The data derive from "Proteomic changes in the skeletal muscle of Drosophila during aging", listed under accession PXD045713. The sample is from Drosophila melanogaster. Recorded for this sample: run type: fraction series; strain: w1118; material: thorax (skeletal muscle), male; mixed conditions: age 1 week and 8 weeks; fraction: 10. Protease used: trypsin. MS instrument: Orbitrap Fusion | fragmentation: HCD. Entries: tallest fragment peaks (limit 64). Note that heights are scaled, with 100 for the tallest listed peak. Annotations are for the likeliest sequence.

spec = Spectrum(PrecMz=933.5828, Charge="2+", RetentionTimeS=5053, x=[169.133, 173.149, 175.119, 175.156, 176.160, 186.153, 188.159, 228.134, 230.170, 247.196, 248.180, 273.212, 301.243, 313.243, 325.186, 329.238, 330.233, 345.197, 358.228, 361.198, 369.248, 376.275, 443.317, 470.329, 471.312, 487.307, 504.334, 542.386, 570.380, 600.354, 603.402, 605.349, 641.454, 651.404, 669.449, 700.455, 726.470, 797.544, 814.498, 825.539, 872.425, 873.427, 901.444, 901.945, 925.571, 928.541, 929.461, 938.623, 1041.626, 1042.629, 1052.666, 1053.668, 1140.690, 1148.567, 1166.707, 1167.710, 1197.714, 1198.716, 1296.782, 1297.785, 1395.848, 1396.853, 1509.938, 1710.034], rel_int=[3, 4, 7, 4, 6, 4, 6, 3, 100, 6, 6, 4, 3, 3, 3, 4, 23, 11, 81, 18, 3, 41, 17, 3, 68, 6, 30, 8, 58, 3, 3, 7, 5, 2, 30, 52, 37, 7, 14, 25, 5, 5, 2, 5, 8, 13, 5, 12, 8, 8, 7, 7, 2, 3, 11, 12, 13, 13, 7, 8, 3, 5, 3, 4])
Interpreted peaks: y1 (376.275), y2 (504.334), y3 (603.402), y4 (700.455), y5 (814.498), y6 (928.541), y7 (1041.626), y8 (1140.690), y9 (1197.714), y10 (1296.782), y11 (1395.848), b1 (358.228), b2 (471.312), b3 (570.380), b4 (669.449), b5 (726.470), b6 (825.539), b7 (938.623), b8 (1052.666), b9 (1166.707), y2-NH3 (487.307), a1 (330.233), a2 (443.317), a3 (542.386), a4 (641.454), a6 (797.544), IN internal (228.134), PVQ internal (325.186), IVVG internal (369.248), tag ion (230.170), y7 isotope (1042.629), b8 isotope (1053.668), b9 isotope (1167.710), y9 isotope (1198.716), y10 isotope (1297.785)
Sequences that fit:
  (+229.16)-QIVVGVINNPVQK(+229.16)	99%
Mods: a TMT 6/10/11-plex tag on the N-terminus and a TMT 6/10/11-plex tag on K13
Formula: C79[13C]8H150N20[15N]2O22
Bond coverage: 12 of 12
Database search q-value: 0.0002
Taxon: Drosophila melanogaster
Observed mass: 1865.151 Da
Residues whose order the peaks leave open: none